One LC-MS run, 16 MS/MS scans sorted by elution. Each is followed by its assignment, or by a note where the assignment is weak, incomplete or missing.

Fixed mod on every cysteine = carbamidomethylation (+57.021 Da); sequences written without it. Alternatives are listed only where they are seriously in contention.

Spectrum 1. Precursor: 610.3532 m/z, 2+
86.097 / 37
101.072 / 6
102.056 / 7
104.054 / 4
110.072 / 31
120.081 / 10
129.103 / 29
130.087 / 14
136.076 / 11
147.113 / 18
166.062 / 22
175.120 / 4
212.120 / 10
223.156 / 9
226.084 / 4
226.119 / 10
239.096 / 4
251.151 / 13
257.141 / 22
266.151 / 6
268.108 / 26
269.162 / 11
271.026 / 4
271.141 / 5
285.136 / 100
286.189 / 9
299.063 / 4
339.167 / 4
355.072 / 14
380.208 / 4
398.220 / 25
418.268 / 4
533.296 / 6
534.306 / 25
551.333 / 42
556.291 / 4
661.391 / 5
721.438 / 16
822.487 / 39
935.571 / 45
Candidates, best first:
#1 FHLTGIPPAPR(+14.02) | medium
Peak identities: Imm-L/I at 86.097 | Imm-H at 110.072 | Imm-F at 120.081 | int HL-CO at 223.156 | int HL at 251.151 | a2+ at 257.141 | int PPA at 266.151 | y2-NH3+ at 269.162 | b2+ at 285.136 | y2+ at 286.189 | b3-H2O+ at 380.208 | b3+ at 398.220 | y5-NH3+ at 534.306 | y5+ at 551.333 | b5+ at 556.291 | y7+ at 721.438 | y8+ at 822.487 | y9+ at 935.571

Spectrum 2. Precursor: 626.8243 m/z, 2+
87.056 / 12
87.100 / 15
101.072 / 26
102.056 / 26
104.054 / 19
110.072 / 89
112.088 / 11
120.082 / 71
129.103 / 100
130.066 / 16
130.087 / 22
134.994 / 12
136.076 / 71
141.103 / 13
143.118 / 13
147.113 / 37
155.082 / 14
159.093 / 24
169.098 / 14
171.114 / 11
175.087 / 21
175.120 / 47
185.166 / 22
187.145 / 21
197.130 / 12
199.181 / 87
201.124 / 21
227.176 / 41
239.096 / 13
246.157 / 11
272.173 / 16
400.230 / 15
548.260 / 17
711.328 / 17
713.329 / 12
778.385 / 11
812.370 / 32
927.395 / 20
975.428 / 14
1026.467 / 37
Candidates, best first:
#1 IIVDTYGGW(+15.99)GR | medium
Peak identities: Imm-R-NH3 at 112.088 | Imm-Y at 136.076 | Imm-W at 159.093 | y1+ at 175.120 | a2+ at 199.181 | b2+ at 227.176 | y5+ at 548.260 | y6+ at 711.328 | y7+ at 812.370 | y8+ at 927.395 | y9+ at 1026.467

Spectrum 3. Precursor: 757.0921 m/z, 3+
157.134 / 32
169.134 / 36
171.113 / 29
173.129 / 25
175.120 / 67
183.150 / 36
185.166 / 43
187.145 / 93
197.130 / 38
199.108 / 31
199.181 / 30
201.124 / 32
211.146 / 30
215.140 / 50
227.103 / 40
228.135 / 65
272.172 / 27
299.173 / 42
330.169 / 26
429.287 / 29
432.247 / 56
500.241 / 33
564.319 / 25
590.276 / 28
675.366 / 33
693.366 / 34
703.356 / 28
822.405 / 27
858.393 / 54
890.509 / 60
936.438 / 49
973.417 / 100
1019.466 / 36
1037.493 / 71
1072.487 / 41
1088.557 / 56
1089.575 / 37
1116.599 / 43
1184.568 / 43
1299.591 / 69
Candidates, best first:
#1 LPAGLKESDKLPEPIFTPSTK as its M+1 isotope | low
Peak identities: a2+ at 183.150 | b2+ at 211.146 | y4+ at 432.247 | y8+ at 890.509 | y10+ at 1116.599

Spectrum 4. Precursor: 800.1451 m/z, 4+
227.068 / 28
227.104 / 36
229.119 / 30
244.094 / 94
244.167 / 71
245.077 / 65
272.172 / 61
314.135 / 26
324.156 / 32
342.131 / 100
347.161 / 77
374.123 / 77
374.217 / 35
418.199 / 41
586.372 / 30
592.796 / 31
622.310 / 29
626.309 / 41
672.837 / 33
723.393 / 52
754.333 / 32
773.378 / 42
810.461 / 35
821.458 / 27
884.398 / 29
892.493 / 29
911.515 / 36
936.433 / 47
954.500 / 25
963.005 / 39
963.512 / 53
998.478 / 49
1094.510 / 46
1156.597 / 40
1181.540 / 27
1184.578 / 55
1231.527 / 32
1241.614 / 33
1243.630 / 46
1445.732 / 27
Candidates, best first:
#1 ETSPEDIGGMHVSQGILTTSGGMTSHAAVVAR as its M+1 isotope | fairly high
Intensity explained: 36%; Backbone bonds with an ion: 8 of 31; Protein match: Pyruvate, phosphate dikinase (ppsA, Q1Q177)
Peak identities: int SPE at 314.135 | int PED at 342.131 | int TTSG at 347.161 | y6+ at 586.372 | y13++ at 622.310 | y14++ at 672.837 | b7-H2O+ at 754.333 | y8+ at 810.461 | y9+ at 911.515 | y20-H2O++ at 963.512 | y12+ at 1156.597 | y24++ at 1184.578 | y13+ at 1243.630 | y15+ at 1445.732

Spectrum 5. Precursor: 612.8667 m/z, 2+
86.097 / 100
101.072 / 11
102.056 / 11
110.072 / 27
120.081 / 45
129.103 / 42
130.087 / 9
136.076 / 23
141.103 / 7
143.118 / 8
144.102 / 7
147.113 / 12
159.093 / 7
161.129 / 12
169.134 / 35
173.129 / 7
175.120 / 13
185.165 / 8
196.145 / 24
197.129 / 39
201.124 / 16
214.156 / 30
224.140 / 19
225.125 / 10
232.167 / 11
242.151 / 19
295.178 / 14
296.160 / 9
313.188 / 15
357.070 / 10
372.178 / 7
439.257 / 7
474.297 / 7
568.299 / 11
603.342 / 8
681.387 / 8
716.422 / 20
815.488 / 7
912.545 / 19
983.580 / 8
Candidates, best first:
#1 QLAPVIEE(+14.02)LAK | very low
#2 QLAPVIEELAK(+14.02) | very low
Peak identities (first sequence): Imm-L/I at 86.097 | a1+ at 101.072 | Imm-E at 102.056 | y1-H2O+ at 129.103 | y1-NH3+ at 130.087 | y1+ at 147.113 | int PV-CO at 169.134 | int PV at 197.129 | y2-NH3+ at 201.124 | a2+ at 214.156 | b2-H2O+ at 224.140 | b2-NH3+ at 225.125 | b2+ at 242.151 | b3-H2O+ at 295.178 | b3-NH3+ at 296.160 | b3+ at 313.188 | int PVIE at 439.257 | y4+ at 474.297 | y5+ at 603.342 | y6+ at 716.422 | y7+ at 815.488 | y8+ at 912.545 | y9+ at 983.580

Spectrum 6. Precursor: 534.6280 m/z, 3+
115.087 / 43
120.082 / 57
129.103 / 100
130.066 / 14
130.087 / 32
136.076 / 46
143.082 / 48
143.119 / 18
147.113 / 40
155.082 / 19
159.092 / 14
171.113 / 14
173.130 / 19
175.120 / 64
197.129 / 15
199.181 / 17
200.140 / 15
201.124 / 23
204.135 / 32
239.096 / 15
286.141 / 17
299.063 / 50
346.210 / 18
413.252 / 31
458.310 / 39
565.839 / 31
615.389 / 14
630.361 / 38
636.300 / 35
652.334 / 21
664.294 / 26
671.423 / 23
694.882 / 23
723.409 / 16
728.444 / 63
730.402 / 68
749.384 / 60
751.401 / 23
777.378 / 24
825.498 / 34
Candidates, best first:
#1 AAAEEGILPGGGVGLIR with a sodium ion in place of a proton (+21.982 Da) (unlocalised) | fairly high
Protein match: Chaperonin GroEL (groEL, Q1PZK4)
Peak identities: a2+ at 115.087 | b2+ at 143.082 | int GI-CO at 143.119 | int PG at 155.082 | int GI at 171.113 | y1+ at 175.120 | y9++ at 413.252 | y4+ at 458.310 | y13++ at 630.361 | a7+ at 636.300 | b7+ at 664.294 | y7+ at 671.423 | y14++ at 694.882 | y8+ at 728.444 | y15++ at 730.402 | a8+ at 749.384 | b8+ at 777.378 | y9+ at 825.498

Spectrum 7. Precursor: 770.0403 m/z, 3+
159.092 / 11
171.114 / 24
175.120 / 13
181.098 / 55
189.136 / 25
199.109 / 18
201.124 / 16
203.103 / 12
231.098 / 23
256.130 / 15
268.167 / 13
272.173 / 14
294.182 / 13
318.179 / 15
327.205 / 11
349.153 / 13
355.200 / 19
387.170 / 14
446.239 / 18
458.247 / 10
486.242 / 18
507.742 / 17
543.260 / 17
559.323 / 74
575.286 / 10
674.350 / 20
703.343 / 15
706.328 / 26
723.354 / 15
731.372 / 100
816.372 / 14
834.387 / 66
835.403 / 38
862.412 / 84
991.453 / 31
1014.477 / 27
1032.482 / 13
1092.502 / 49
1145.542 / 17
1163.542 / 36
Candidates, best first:
#1 MPSAVGYQPTLATEMGDLQE(+14.02)R | medium
#2 MPSAVGYQPTLATEMGDLQER(+14.02) | very low
Peak identities (first sequence): int AV at 171.114 | y1+ at 175.120 | int PT-H2O at 181.098 | int PT at 199.109 | int TE-CO at 203.103 | int TE at 231.098 | int PSA at 256.130 | y2+ at 318.179 | int GYQ at 349.153 | int PSAV at 355.200 | b4+ at 387.170 | y3+ at 446.239 | a5+ at 458.247 | b5+ at 486.242 | b6+ at 543.260 | y4+ at 559.323 | int PSAVGY at 575.286 | y5+ at 674.350 | b7+ at 706.328 | y6+ at 731.372 | b8-H2O+ at 816.372 | b8+ at 834.387 | y7+ at 862.412 | y8+ at 991.453 | b10-H2O+ at 1014.477 | b10+ at 1032.482 | y9+ at 1092.502 | y10-H2O+ at 1145.542 | y10+ at 1163.542

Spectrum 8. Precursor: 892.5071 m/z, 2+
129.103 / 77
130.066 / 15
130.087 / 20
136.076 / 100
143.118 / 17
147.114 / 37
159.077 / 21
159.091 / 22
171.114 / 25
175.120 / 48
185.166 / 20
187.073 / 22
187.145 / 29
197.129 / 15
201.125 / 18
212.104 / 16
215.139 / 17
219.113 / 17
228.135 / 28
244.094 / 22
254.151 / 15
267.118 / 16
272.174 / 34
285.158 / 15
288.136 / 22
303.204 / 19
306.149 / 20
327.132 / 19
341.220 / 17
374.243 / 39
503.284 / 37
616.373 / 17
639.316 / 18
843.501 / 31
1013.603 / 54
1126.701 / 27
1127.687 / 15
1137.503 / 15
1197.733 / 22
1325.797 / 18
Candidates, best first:
#1 LGEGTGAALGINLIEAGVK as its M+1 isotope | high
Intensity explained: 51%; Backbone bonds with an ion: 11 of 18; Protein match: Nicotinate-nucleotide--dimethylbenzimidazole phosphoribosyltransferase (cobT, A0A2C9CHM9)
Peak identities: y1-H2O+ at 129.103 | y1-NH3+ at 130.087 | a2+ at 143.118 | y1+ at 147.114 | b2+ at 171.114 | int AGV at 228.135 | int GEG at 244.094 | int GIN at 285.158 | y3+ at 303.204 | int INL at 341.220 | y4+ at 374.243 | y5+ at 503.284 | y6+ at 616.373 | b8-H2O+ at 639.316 | y8+ at 843.501 | y10+ at 1013.603 | y11+ at 1126.701 | y12+ at 1197.733 | y14+ at 1325.797

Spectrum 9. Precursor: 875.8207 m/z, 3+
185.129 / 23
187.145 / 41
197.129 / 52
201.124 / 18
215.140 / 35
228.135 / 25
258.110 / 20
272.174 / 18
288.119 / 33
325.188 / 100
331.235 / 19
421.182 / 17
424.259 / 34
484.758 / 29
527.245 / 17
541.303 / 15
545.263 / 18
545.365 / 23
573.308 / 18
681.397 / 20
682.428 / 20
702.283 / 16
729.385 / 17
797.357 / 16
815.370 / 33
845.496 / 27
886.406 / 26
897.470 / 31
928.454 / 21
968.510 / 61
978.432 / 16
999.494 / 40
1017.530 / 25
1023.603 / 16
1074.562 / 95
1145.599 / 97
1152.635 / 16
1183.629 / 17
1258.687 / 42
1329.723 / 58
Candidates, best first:
#1 LTPVQVSGLTDAIAIAGGDYHTIALK as its M+1 isotope | fairly high
Intensity explained: 59%; Backbone bonds with an ion: 9 of 25; Protein match: Fibronectin type-III domain-containing protein (rcc1_1, Q1PYN1)
Peak identities: int AI at 185.129 | a2+ at 187.145 | b2-H2O+ at 197.129 | b2+ at 215.140 | int VQ at 228.135 | int TDA at 288.119 | int PVQ at 325.188 | y3+ at 331.235 | int PVQV at 424.259 | y5+ at 545.365 | y11++ at 573.308 | y6+ at 682.428 | y7+ at 845.496 | y10+ at 1074.562 | y11+ at 1145.599 | y12+ at 1258.687 | y13+ at 1329.723

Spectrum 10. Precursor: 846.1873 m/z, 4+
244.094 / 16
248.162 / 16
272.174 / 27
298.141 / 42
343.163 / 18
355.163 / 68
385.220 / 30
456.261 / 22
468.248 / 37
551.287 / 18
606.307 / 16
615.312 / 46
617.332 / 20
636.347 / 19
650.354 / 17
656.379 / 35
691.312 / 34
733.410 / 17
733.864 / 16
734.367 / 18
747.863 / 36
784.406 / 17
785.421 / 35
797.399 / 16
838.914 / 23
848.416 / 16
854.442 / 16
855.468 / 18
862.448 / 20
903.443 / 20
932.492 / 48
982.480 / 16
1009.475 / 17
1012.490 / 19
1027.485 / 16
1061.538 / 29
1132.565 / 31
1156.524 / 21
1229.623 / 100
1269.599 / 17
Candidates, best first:
#1 TLPQEITVWMSHGDIVTELPAEFESLAHTK as its M+2 isotope | fairly high
Intensity explained: 56%; Backbone bonds with an ion: 9 of 29; Protein match: GMP synthase [glutamine-hydrolyzing] (guaA, Q1PX01)
Peak identities: y2+ at 248.162 | int PAE at 298.141 | int PQE at 355.163 | y3+ at 385.220 | y4+ at 456.261 | int LPQE at 468.248 | b5-H2O+ at 551.287 | y11-H2O++ at 606.307 | y11++ at 615.312 | y6+ at 656.379 | y7+ at 785.421 | y8+ at 932.492 | y9+ at 1061.538 | y10+ at 1132.565 | y11+ at 1229.623 | b11-NH3+ at 1269.599

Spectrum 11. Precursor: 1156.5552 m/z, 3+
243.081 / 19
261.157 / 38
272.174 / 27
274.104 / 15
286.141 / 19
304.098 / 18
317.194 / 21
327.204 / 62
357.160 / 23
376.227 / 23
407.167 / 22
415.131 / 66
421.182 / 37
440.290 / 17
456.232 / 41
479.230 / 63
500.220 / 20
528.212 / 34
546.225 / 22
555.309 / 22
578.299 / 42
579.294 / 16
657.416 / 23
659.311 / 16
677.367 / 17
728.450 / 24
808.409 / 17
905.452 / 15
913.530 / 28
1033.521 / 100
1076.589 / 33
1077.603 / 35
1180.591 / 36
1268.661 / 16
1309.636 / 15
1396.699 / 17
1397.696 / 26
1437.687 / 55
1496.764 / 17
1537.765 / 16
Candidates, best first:
#1 EMGDLIDFLSSGSKTEGYVGAEFPQMVVSMNK as its M+1 isotope | fairly high
Intensity explained: 55%; Backbone bonds with an ion: 11 of 31
Peak identities: b2-H2O+ at 243.081 | y2+ at 261.157 | int GDL at 286.141 | int MGD at 304.098 | int PQM at 357.160 | b4-H2O+ at 415.131 | int PQMV at 456.232 | y4+ at 479.230 | b5-H2O+ at 528.212 | b5+ at 546.225 | y5+ at 578.299 | b6+ at 659.311 | y6+ at 677.367 | y7+ at 808.409 | y9+ at 1033.521 | y10+ at 1180.591 | y11+ at 1309.636 | y13+ at 1437.687

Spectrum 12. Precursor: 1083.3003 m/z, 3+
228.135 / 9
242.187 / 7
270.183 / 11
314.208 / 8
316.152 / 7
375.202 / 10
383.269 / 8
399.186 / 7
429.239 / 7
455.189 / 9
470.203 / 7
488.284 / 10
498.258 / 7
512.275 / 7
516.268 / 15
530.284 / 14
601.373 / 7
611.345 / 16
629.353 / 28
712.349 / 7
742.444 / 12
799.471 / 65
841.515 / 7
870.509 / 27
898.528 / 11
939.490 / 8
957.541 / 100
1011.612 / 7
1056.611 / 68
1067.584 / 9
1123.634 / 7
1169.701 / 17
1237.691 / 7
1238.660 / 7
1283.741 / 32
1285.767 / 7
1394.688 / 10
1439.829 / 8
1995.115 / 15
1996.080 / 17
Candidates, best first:
#1 IVTDSLIVGLLKPSLEEGVNLVSAPTLLAER as its M+1 isotope | high
Intensity explained: 78%; Backbone bonds with an ion: 18 of 30; Protein match: D-3-phosphoglycerate dehydrogenase (serA, Q1PZY1)
Peak identities: int NL at 228.135 | int LK at 242.187 | int IVG at 270.183 | b3+ at 314.208 | int VTD at 316.152 | y3+ at 375.202 | int LIVG at 383.269 | b4+ at 429.239 | y4+ at 488.284 | b5-H2O+ at 498.258 | b5+ at 516.268 | y5+ at 601.373 | b6-H2O+ at 611.345 | b6+ at 629.353 | b7+ at 742.444 | y7+ at 799.471 | b8+ at 841.515 | y8+ at 870.509 | b9+ at 898.528 | y9+ at 957.541 | b10+ at 1011.612 | y10+ at 1056.611 | y11+ at 1169.701 | y12+ at 1283.741 | y14+ at 1439.829

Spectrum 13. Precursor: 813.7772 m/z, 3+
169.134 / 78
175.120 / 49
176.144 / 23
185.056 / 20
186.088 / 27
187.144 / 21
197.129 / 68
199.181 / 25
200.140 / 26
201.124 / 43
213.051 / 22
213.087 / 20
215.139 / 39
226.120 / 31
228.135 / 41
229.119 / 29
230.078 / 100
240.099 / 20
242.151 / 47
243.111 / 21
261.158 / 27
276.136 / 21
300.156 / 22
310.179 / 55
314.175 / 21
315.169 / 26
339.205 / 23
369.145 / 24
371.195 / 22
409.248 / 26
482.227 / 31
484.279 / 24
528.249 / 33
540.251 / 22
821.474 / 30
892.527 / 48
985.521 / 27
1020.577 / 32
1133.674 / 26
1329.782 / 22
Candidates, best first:
#1 DNINAGLFTYPVLQAADILVYK as its M+1 isotope | fairly high
Intensity explained: 41%; Backbone bonds with an ion: 9 of 21; Protein match: Tryptophan--tRNA ligase (trpS, Q1Q3U6)
Peak identities: b2-NH3+ at 213.051 | b2+ at 230.078 | int AGL at 242.151 | int NAG at 243.111 | int ADI at 300.156 | y2+ at 310.179 | a3+ at 315.169 | int AADI at 371.195 | y3+ at 409.248 | b5+ at 528.249 | y7+ at 821.474 | y8+ at 892.527 | y9+ at 1020.577 | y10+ at 1133.674 | y12+ at 1329.782

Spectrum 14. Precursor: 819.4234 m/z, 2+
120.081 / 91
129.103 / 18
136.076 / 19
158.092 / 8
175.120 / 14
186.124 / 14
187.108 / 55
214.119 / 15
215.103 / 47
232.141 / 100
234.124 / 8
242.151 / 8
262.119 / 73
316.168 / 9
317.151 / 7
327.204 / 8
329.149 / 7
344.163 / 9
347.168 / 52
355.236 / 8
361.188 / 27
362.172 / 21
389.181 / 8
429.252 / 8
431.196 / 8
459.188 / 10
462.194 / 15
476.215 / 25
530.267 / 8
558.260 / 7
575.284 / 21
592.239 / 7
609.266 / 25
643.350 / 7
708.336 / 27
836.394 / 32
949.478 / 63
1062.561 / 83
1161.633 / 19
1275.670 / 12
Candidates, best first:
#1 DVFNVLLQVFDDGR as its M+1 isotope | high
Intensity explained: 90%; Backbone bonds with an ion: 12 of 13; Protein match: Chaperone protein ClpB (clpB, Q1PWY3)
Peak identities: Imm-F at 120.081 | y1-NH3+ at 158.092 | y1+ at 175.120 | int NV-CO at 186.124 | a2+ at 187.108 | int NV at 214.119 | b2+ at 215.103 | y2+ at 232.141 | int FN-CO at 234.124 | int LQ at 242.151 | int FN at 262.119 | int NVL at 327.204 | b3-H2O+ at 344.163 | y3+ at 347.168 | int LLQ at 355.236 | int VFN at 361.188 | b3+ at 362.172 | b4-NH3+ at 459.188 | y4+ at 462.194 | b4+ at 476.215 | b5-NH3+ at 558.260 | b5+ at 575.284 | y5-NH3+ at 592.239 | y5+ at 609.266 | y6+ at 708.336 | y7+ at 836.394 | y8+ at 949.478 | y9+ at 1062.561 | y10+ at 1161.633 | y11+ at 1275.670

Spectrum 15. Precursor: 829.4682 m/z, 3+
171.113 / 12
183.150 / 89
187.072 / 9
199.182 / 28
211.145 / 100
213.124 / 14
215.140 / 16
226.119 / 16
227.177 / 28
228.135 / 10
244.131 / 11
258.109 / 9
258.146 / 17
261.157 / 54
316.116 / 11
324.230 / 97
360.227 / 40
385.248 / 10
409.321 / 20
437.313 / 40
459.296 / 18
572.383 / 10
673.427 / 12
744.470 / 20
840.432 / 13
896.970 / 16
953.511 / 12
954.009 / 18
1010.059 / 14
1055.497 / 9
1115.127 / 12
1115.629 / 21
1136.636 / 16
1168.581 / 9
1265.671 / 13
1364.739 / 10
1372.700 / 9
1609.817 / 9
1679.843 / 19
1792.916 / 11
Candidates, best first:
#1 TGVPLLIIAEDVEGEALATLVVNK, carrying a sodium ion in place of a proton (+21.982 Da) at an undetermined site | fairly high
Peak identities: y2-NH3+ at 244.131 | b3+ at 258.146 | y2+ at 261.157 | int AED at 316.116 | int PLL at 324.230 | y3+ at 360.227 | int ATLV at 385.248 | int PLLI at 437.313 | y4+ at 459.296 | y5+ at 572.383 | y6+ at 673.427 | y7+ at 744.470 | y16++ at 840.432 | y17++ at 896.970 | y18++ at 953.511 | y18++ isotope at 954.009 | y19++ at 1010.059 | y21++ at 1115.127 | y21++ isotope at 1115.629 | y11+ at 1136.636 | y12+ at 1265.671 | y13+ at 1364.739 | y16+ at 1679.843 | y17+ at 1792.916

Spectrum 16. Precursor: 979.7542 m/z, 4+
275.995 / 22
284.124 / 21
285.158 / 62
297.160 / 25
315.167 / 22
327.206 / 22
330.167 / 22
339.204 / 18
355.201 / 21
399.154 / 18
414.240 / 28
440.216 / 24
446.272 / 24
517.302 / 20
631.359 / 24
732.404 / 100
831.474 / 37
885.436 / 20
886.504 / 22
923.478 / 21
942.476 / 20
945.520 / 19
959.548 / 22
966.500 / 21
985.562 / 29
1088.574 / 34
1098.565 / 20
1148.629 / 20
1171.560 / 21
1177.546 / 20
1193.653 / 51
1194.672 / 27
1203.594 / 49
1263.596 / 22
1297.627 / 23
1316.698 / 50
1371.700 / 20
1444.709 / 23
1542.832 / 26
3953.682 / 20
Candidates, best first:
#1 ANVVAEVQTAWSQVNTMAQTLDLQIDEQVTNAALSR as its M+1 isotope | fairly high
Intensity explained: 49%; Backbone bonds with an ion: 10 of 35
Peak identities: b3+ at 285.158 | int SQV-H2O at 297.160 | int SQV at 315.167 | int TLD at 330.167 | int AQTL at 414.240 | y4+ at 446.272 | y5+ at 517.302 | y6+ at 631.359 | y7+ at 732.404 | y8+ at 831.474 | y9+ at 959.548 | b10-NH3+ at 966.500 | y10+ at 1088.574 | y11+ at 1203.594 | y12+ at 1316.698

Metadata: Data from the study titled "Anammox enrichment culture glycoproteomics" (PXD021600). The study covers Candidatus Kuenenia stuttgartensis and Candidatus Brocadia sapporoensis. Sample details: material: enrichment culture biomass. Protease used: trypsin. Spectra were recorded on Q Exactive using HCD fragmentation.